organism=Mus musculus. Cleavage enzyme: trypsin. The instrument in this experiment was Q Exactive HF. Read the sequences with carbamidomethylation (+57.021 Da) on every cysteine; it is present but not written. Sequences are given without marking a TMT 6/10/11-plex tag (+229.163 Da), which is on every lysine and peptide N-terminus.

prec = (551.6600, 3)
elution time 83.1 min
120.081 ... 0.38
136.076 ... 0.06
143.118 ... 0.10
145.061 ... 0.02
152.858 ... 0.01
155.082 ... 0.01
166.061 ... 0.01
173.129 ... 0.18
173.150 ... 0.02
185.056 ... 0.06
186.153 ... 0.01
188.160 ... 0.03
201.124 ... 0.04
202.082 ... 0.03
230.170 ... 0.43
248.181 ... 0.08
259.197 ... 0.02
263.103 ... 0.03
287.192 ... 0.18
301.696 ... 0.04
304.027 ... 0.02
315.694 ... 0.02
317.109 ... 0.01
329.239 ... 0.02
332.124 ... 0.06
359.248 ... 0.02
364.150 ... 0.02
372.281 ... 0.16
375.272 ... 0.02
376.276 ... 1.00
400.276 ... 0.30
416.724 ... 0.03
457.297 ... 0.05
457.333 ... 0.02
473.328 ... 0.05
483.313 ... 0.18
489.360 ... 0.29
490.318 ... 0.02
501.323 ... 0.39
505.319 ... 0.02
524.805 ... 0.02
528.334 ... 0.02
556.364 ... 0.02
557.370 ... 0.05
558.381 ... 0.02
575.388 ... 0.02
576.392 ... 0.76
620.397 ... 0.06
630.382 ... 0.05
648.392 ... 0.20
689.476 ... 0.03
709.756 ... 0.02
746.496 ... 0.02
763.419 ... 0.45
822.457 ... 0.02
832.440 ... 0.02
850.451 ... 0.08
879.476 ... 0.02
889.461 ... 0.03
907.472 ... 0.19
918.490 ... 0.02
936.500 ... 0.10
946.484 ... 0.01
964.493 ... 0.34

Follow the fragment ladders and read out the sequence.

With a charge of 3+, the precursor at m/z 551.6600 amounts to 1651.958 Da as a neutral molecule.

In the y series, reading runs from the C-terminus and begins at water plus a proton (19.018):
y1 376.276: +357.258 = K(+229.16)
y2 489.360: +113.084 = L/I
y3 576.392: +87.032 = S
y4 689.476: +113.084 = L/I
y5 746.496: +57.020 = G
Gap between the last y ion and the whole peptide (MH+): 906.47 = a stretch of undetermined residues

Starting from a proton (1.007), the b series reads from the N-terminus:
b1 287.192: +286.185 = G with the terminal +229.16
b2 400.276: +113.084 = L/I
b3 501.323: +101.047 = T
b4 648.392: +147.069 = F
b5 763.419: +115.027 = D
b6 850.451: +87.032 = S
b7 907.472: +57.021 = G
b8 964.493: +57.021 = G

We match the spectrum to GITFDSGGISIK, calculated mass 1651.955 Da. These steps cannot tell L from I.

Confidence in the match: confident
Marked peaks:
Imm-F 120.08
SG internal 145.06
IS-CO internal 173.13
IS internal 201.12
SGG internal 202.08
intact tag 230.17
a(1) 259.20
FD internal 263.10
b(1) 287.19
DSGG internal 317.11
y(1)-NH3 359.25
TFD internal 364.15
a(2) 372.28
y(1) 376.28
b(2) 400.28
a(3) 473.33
b(3)-H2O 483.31
y(2) 489.36
b(3) 501.32
y(3)-H2O 558.38
y(3) 576.39
a(4) 620.40
b(4)-H2O 630.38
b(4) 648.39
y(4) 689.48
y(5) 746.50
b(5) 763.42
a(6) 822.46
b(6)-H2O 832.44
b(6) 850.45
a(7) 879.48
b(7)-H2O 889.46
b(7) 907.47
a(8) 936.50
b(8)-H2O 946.48
b(8) 964.49